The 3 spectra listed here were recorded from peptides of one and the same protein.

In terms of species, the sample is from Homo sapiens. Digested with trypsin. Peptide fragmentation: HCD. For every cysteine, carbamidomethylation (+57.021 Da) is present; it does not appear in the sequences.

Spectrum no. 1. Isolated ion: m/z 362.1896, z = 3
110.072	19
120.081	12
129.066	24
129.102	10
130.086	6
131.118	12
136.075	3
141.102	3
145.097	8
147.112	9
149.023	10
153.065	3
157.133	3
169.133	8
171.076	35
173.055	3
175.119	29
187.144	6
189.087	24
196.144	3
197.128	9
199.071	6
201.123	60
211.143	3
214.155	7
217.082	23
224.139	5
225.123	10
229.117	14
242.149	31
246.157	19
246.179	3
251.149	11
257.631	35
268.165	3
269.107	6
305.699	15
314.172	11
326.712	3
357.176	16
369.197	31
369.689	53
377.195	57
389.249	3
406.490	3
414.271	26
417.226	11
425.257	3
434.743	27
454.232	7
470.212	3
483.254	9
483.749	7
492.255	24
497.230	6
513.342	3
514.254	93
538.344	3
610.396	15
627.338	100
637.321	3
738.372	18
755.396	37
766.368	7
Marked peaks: 175.12 y1 +R | 246.16 y2 +A | 377.20 y3 +M | 514.25 y4 +H | 257.63 y4++ | 627.34 y5 +L | 314.17 y5++ | 755.40 y6 +Q | 434.74 y7++ +L | 492.26 y8++ +D | 217.08 b2 +TD | 497.23 y4-NH3 | 738.37 y6-NH3 | 369.69 y6-NH3++ | 483.25 y8-H2O++ | 483.75 y8-NH3++ | 199.07 b2-H2O | 189.09 a2 | 201.12 int(DL-CO) | 214.16 int(LQ-CO) | 229.12 int(DL) | 242.15 int(LQ) | 251.15 int(LH) | 269.11 int(HM) | 357.18 int(DLQ) | 110.07 Imm-H
Best match: TDLQLHMAR
Certainty: 99%

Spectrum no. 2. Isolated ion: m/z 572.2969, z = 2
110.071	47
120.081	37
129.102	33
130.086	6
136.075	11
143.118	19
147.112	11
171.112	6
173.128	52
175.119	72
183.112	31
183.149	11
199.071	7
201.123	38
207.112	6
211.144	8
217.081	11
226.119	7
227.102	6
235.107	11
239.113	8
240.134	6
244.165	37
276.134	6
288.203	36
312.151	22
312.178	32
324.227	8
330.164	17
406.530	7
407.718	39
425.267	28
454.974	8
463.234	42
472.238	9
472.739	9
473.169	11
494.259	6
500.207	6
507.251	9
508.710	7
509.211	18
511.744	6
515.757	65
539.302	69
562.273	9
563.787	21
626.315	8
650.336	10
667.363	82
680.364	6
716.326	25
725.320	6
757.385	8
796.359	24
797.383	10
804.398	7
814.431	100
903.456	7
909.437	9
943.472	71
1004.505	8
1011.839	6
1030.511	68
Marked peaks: 175.12 y1 +R | 312.18 y2 +H | 425.27 y3 +L | 539.30 y4 +N | 667.36 y5 +Q | 814.43 y6 +F | 407.72 y6++ | 943.47 y7 +E | 472.24 y7++ | 1030.51 y8 +S | 515.76 y8++ | 201.12 b2 +LS | 330.16 b3 +E | 650.34 y5-NH3 | 463.23 y7-H2O++ | 183.11 b2-H2O | 312.15 b3-H2O | 173.13 a2 | 563.79 parent-NH3++ | 199.07 int(SE-H2O) | 217.08 int(SE) | 276.13 int(FQ) | 110.07 Imm-H | 120.08 Imm-F | 472.74 y7++ M+1
Best match: LSEFQNLHR
Certainty: 99%

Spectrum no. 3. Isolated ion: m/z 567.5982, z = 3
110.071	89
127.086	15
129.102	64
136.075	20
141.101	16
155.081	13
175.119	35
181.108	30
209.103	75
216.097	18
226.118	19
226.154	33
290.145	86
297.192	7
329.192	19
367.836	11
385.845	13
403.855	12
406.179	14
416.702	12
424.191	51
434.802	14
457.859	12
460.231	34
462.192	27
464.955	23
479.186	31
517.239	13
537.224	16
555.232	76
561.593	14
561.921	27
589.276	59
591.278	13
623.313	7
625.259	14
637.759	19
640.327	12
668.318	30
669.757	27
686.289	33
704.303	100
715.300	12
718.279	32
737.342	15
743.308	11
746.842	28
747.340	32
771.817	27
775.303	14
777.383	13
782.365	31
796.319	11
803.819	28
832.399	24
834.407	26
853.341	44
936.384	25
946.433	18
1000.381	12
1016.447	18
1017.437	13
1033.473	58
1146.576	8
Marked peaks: 175.12 y1 +R | 329.19 y3 +GP | 460.23 y4 +M | 589.28 y5 +E | 704.30 y6 +D | 832.40 y7 +K | 416.70 y7++ | 946.43 y8 +N | 1033.47 y9 +S | 517.24 y9++ | 746.84 y13++ | 782.37 y14++ +A | 209.10 b2 +HA | 424.19 b4 +SQ | 555.23 b5 +M | 668.32 b6 +I | 686.29 y6-H2O | 1016.45 y9-NH3 | 406.18 b4-H2O | 537.22 b5-H2O | 737.34 b7-H2O | 181.11 a2 | 561.59 parent-H2O+++ | 561.92 parent-NH3+++ | 127.09 int(GP-CO) | 155.08 int(GP) | 216.10 int(SQ) | 110.07 Imm-H | 747.34 y13++ M+1
Best match: HASQMISNKDEMGPR
Certainty: 99%

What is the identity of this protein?
Sorting nexin-25 (SNX25, Q9H3E2).

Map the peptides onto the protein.
HASQMISNKDEMGPR (408-422), TDLQLHMAR (491-499), LSEFQNLHR (553-561).

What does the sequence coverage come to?
33 of 840 residues (4%).